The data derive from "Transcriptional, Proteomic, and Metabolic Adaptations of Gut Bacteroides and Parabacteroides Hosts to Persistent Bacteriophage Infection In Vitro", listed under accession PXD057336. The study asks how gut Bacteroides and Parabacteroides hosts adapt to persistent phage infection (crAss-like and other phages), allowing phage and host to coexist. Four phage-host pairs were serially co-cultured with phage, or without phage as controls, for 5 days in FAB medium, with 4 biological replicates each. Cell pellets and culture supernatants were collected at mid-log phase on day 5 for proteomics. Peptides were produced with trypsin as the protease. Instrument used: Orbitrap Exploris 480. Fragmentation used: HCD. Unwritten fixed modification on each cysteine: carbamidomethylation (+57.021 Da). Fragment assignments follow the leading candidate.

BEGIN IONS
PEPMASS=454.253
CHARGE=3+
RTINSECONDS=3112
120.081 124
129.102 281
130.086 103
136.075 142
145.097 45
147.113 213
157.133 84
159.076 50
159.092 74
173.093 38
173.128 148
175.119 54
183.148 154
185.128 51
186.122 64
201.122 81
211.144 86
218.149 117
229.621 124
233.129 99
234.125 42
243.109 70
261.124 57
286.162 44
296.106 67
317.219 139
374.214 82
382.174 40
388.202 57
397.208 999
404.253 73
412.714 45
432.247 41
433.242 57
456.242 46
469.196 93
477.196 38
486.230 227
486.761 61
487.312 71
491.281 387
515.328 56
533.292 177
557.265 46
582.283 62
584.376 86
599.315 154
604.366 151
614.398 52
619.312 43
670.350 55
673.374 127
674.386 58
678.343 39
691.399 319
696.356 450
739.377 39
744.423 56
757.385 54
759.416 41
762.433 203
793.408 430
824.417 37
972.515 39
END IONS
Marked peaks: y1-H2O 129.102, y1-NH3 130.086, y1 147.113, y2-NH3 201.122, y2 218.149, int. NGA 243.109, y3 317.219, y4 404.253, b5 486.230, y5 491.281, b6-NH3 582.283, b6 599.315, y6 604.366, b7 670.350, y7 691.399, b8-H2O 739.377, y8-H2O 744.423, b8 757.385, y8 762.433
Candidate peptides:
- DKNGAIASLSSVAK (0.99)
Molecular formula: C57H101N17O21 | Monoisotopic mass: 1359.7358 Da | Share of listed intensity explained: 36% | Cleavages seen: 9 of 13 | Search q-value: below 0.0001 | Observed mass: 1359.737 Da | Residues the ladder does not order: D1-A5
Probable second peptide in the scan: LPYTDGIK, charge 2, m/z 453.75; its peaks: b2 211.144, y4 432.247, y5 533.292, y6 696.356, y7 793.408